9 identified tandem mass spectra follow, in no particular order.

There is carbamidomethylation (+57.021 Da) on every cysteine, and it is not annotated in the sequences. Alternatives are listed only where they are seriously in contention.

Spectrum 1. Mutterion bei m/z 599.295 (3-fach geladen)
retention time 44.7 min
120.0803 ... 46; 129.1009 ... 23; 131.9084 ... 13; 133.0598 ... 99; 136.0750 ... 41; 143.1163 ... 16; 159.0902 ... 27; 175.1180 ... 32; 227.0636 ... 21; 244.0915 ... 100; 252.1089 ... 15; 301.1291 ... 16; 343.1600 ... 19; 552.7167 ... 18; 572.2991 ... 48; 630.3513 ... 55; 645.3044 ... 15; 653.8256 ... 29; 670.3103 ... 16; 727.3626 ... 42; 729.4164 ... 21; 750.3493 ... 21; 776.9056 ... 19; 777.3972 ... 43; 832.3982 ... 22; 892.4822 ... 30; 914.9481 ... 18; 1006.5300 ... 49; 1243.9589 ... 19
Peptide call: DQVFYHNYVNELVR, 99%
Precursor neutral mass: 1794.863 Da
Peak labels:
* 120.08 = imm. F
* 136.08 = imm. Y
* 175.12 = y1
* 227.06 = b2-17
* 244.09 = b2
* 252.11 = internal HN
* 301.13 = internal YH
* 343.16 = b3
* 572.30 = y9^2
* 630.35 = y5
* 645.30 = y10-17^2
* 653.83 = y10^2
* 727.36 = y11^2
* 729.42 = y6
* 776.91 = y12^2
* 832.40 = y13-17^2
* 892.48 = y7
* 1006.53 = y8

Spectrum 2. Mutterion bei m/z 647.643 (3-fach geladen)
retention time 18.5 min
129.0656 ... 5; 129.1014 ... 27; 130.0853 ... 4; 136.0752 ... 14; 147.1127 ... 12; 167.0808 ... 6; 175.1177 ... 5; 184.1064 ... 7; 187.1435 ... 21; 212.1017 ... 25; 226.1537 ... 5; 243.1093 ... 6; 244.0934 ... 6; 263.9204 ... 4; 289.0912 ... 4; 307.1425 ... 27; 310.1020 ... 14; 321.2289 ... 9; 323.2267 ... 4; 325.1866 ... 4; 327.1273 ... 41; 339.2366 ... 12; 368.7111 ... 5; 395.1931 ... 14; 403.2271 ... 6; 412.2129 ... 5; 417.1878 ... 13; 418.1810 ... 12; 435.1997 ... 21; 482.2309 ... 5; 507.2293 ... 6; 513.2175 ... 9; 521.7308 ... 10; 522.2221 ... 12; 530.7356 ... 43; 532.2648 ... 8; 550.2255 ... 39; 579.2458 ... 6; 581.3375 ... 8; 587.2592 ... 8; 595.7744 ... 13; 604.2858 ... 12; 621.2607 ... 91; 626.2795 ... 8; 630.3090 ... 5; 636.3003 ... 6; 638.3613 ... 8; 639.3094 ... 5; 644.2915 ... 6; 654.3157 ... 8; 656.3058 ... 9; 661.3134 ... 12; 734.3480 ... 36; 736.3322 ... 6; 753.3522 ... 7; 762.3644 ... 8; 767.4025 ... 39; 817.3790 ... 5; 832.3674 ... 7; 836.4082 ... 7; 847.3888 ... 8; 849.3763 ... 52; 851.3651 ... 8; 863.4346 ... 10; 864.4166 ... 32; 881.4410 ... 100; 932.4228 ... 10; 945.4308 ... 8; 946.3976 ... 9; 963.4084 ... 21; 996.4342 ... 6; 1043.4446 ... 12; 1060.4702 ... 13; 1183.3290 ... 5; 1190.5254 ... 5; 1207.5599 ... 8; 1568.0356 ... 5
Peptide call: KPLNQGENPNDLADQCK, 99%
Precursor neutral mass: 1939.907 Da
Peak labels:
* 129.10 = y1-18
* 130.09 = y1-17
* 147.11 = y1
* 184.11 = internal NP-28
* 212.10 = internal NP
* 226.15 = b2
* 243.11 = internal NQ
* 244.09 = internal EN
* 307.14 = y2
* 321.23 = b3-18
* 325.19 = internal PLN
* 327.13 = internal PND
* 339.24 = b3
* 417.19 = y3-18
* 435.20 = y3
* 521.73 = y9-18^2
* 522.22 = y9-17^2
* 530.74 = y9^2
* 550.23 = y4
* 579.25 = y10-17^2
* 581.34 = b5
* 595.77 = b11-17^2
* 604.29 = b11^2
* 621.26 = y5
* 638.36 = b6
* 639.31 = internal PLNQGE
* 734.35 = y6
* 767.40 = b7
* 849.38 = y7
* 863.43 = b8-18
* 864.42 = b8-17
* 881.44 = b8
* 946.40 = y8-17
* 963.41 = y8
* 1043.44 = y9-17
* 1060.47 = y9
* 1190.53 = b11-17
* 1207.56 = b11

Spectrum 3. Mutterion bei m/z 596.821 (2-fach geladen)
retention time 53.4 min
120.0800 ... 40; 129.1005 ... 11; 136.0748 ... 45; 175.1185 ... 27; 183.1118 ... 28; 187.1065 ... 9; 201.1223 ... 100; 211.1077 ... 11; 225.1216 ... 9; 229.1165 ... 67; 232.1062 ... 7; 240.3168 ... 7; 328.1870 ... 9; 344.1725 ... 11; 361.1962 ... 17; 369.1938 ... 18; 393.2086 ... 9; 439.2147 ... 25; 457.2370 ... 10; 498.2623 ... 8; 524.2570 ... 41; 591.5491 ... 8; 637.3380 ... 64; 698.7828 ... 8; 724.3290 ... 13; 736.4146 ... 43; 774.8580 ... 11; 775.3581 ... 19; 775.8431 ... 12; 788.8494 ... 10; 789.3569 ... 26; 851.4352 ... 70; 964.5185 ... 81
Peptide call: EVLDVIYWR, 99%
Precursor neutral mass: 1191.627 Da
Peak labels:
* 136.07 = imm. Y
* 175.12 = y1
* 201.12 = a2
* 211.11 = b2-18
* 229.12 = b2
* 328.19 = internal VLD
* 344.17 = y2-17
* 361.20 = y2
* 439.21 = b4-18
* 524.26 = y3
* 637.34 = y4
* 736.41 = y5
* 851.44 = y6
* 964.52 = y7

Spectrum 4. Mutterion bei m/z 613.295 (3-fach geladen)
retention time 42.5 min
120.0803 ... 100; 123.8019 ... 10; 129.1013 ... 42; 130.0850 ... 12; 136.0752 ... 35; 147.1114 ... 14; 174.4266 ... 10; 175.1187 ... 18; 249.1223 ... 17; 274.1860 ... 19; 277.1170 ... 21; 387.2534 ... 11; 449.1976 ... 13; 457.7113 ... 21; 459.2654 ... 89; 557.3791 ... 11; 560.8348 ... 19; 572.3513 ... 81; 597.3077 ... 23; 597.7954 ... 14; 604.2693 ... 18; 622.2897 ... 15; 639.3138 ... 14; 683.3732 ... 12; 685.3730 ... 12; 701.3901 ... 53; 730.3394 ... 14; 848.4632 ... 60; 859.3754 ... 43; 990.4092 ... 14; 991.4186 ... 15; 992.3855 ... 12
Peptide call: LKDSDGNEMFEIGNLR, 90%
Precursor neutral mass: 1836.863 Da
Peak labels:
* 120.08 = imm. F
* 175.12 = y1
* 249.12 = internal FE-28
* 277.12 = internal FE
* 459.27 = y4
* 572.35 = y5
* 683.37 = y6-18
* 701.39 = y6
* 730.34 = b7
* 848.46 = y7
* 859.38 = b8
* 990.41 = b9
* 991.42 = b9+i

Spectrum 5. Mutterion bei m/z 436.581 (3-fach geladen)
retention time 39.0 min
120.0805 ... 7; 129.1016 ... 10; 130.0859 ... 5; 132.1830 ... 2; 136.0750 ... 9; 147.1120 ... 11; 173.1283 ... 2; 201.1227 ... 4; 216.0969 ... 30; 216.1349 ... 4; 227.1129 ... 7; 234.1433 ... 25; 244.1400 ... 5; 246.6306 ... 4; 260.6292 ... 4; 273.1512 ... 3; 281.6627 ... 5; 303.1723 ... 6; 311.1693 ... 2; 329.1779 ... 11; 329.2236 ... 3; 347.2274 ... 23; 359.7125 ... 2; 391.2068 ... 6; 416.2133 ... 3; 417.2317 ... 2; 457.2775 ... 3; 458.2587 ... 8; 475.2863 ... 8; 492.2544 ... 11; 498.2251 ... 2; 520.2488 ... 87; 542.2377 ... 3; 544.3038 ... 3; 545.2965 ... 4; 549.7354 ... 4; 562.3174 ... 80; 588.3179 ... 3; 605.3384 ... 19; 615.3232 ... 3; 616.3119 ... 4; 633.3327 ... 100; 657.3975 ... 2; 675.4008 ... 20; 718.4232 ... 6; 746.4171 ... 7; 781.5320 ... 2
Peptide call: SRFELISQLSK, 99%
Precursor neutral mass: 1306.721 Da
Peak labels:
* 120.08 = imm. F
* 129.10 = y1-18
* 130.09 = y1-17
* 147.11 = y1
* 173.13 = internal IS-28
* 201.12 = internal IS
* 216.10 = internal SQ
* 216.13 = y2-18
* 227.11 = b2-17
* 234.14 = y2
* 244.14 = b2
* 260.63 = b4^2
* 273.15 = y5-17^2
* 281.66 = y5^2
* 311.17 = internal ISQ-18
* 329.18 = internal ISQ
* 347.23 = y3
* 391.21 = b3
* 416.21 = internal SQLS
* 417.23 = b7^2
* 457.28 = y4-18
* 458.26 = y4-17
* 475.29 = y4
* 492.25 = a4
* 520.25 = b4
* 544.30 = y5-18
* 545.30 = y5-17
* 562.32 = y5
* 605.34 = a5
* 615.32 = b5-18
* 616.31 = b5-17
* 633.33 = b5
* 675.40 = y6
* 718.42 = a6
* 746.42 = b6

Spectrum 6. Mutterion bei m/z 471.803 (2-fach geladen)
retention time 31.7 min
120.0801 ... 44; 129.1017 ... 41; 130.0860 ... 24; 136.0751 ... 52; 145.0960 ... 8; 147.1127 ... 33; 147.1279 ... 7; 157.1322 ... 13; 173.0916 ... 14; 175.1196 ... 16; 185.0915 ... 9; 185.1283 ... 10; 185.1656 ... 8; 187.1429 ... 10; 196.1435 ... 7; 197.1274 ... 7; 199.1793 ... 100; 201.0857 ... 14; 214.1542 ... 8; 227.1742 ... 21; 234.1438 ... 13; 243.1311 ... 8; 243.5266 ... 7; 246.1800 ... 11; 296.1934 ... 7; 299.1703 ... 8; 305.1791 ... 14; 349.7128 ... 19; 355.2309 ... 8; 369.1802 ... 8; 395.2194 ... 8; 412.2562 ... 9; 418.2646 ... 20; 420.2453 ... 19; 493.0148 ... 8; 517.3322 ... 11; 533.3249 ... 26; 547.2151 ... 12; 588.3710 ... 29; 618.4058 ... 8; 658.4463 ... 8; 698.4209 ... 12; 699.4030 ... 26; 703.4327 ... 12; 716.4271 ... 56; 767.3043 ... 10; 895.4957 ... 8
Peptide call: LIQAVLASK, 99%
Precursor neutral mass: 941.591 Da
Peak labels:
* 129.10 = y1-18
* 130.09 = y1-17
* 147.11 = y1
* 157.13 = internal LA-28
* 185.13 = internal LA
* 199.18 = a2
* 227.17 = b2
* 234.14 = y2
* 299.17 = internal QAV
* 305.18 = y3
* 349.71 = y7-18^2
* 355.23 = b3
* 412.26 = internal IQAV
* 418.26 = y4
* 517.33 = y5
* 588.37 = y6
* 698.42 = y7-18
* 699.40 = y7-17
* 716.43 = y7

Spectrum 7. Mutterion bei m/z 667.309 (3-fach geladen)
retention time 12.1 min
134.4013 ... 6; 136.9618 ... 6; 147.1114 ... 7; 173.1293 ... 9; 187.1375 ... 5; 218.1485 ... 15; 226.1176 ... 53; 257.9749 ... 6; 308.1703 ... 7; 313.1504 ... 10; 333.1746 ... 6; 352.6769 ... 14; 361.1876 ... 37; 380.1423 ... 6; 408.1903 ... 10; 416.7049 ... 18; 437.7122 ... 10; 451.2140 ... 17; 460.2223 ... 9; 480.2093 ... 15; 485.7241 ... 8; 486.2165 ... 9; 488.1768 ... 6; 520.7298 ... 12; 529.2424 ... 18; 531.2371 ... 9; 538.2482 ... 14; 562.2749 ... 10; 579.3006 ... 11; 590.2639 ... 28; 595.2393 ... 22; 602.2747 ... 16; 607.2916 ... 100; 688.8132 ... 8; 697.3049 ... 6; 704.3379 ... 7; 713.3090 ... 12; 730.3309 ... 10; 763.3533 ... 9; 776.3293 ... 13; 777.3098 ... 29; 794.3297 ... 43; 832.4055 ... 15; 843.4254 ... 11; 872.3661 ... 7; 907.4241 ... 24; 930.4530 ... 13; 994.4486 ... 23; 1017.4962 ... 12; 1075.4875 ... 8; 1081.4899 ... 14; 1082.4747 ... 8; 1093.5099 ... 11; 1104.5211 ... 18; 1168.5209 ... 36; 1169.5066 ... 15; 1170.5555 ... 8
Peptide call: VAHQGNPQSSSLQADM[+15.9949]DAK, 99%
Precursor neutral mass: 1998.905 Da
Peak labels:
* 147.11 = y1
* 218.15 = y2
* 226.12 = internal PQ
* 308.17 = b3
* 313.15 = internal PQS
* 333.17 = y3
* 352.68 = b7^2
* 408.19 = b8-17^2
* 416.70 = b8^2
* 451.21 = b9-18^2
* 460.22 = b9^2
* 480.21 = y4
* 531.24 = y5-64
* 538.25 = b11-18^2
* 579.30 = a6
* 590.26 = b6-17
* 595.24 = y5
* 602.27 = y6-64
* 607.29 = b6
* 688.81 = y13-17^2
* 697.30 = y13^2
* 704.34 = b7
* 730.33 = y7-64
* 776.33 = y7-18
* 777.31 = y7-17
* 794.33 = y7
* 832.41 = b8
* 907.42 = y8
* 930.45 = y9-64
* 994.45 = y9
* 1075.49 = b11-18
* 1081.49 = y10
* 1093.51 = b11
* 1168.52 = y11

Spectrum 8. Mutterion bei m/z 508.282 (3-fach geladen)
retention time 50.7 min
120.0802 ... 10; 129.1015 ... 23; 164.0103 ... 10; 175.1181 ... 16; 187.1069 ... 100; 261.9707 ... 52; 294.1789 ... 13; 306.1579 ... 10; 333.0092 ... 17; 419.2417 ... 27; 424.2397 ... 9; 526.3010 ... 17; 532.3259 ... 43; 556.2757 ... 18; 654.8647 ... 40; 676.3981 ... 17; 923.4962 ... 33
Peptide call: DVGLSKDYILLMR, 99%
Precursor neutral mass: 1521.824 Da
Peak labels:
* 175.12 = y1
* 187.11 = a2
* 306.16 = y2
* 419.24 = y3
* 526.30 = y8^2
* 532.33 = y4
* 654.86 = y11^2
* 923.50 = y7

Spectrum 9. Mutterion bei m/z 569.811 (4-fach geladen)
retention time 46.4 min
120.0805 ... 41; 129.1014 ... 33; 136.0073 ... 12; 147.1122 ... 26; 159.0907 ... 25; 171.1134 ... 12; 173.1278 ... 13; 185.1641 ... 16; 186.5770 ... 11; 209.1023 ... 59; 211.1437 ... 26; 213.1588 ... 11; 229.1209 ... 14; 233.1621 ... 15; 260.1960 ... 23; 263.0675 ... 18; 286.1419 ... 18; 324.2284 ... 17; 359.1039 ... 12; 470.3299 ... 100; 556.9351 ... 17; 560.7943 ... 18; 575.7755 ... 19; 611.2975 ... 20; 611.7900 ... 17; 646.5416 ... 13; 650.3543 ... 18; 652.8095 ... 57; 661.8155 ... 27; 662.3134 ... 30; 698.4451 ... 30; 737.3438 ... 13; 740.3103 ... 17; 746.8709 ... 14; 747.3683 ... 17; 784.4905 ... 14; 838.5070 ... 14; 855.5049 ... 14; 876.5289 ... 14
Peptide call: HATWAKPGWDATVANTVPLIK, 90%
Precursor neutral mass: 2275.215 Da
Peak labels:
* 129.10 = y1-18
* 147.11 = y1
* 159.09 = imm. W
* 171.11 = internal VA
* 209.10 = b2
* 211.14 = internal PL
* 260.20 = y2
* 324.23 = internal PLI
* 470.33 = y4
* 575.78 = b10^2
* 611.30 = b11^2
* 652.81 = b12-18^2
* 661.82 = b12^2
* 662.31 = b12^2+i
* 746.87 = b14^2
* 747.37 = b14^2+i
* 784.49 = y7
* 838.51 = y8-17

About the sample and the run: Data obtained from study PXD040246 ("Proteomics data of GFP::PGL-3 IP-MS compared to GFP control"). The sample was sourced from Caenorhabditis elegans. Experimental condition: material: embryos; treatment: heat stress (26 °C); extract: GFP-Trap immunoprecipitation. Protein cleavage by trypsin. Spectra were acquired by HCD fragmentation; the instrument was Orbitrap Exploris 480.